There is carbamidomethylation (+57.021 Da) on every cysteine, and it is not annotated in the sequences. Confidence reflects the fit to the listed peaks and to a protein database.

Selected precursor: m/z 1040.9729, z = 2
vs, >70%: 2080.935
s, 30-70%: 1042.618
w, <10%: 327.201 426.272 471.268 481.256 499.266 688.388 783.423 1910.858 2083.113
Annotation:
- 1910.858: y17
- 499.266: b5
- 481.256: b5-H2O
- 471.268: a5
- 2080.935: prec
Candidate: AVAAWVDSHDDAFSEAYAR
Assignment confidence: 0.60
Competing matches: another sequence or form (confidence 0.40)
Observed mass: 2079.931 Da

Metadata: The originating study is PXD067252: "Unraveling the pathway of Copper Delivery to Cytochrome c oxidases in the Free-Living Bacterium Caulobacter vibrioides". The sample was obtained from Caulobacter vibrioides NA1000. Experimental condition: strain: NA1000; material: whole cells. Digestion: trypsin. Measurements were performed with timsTOF Pro as the instrument.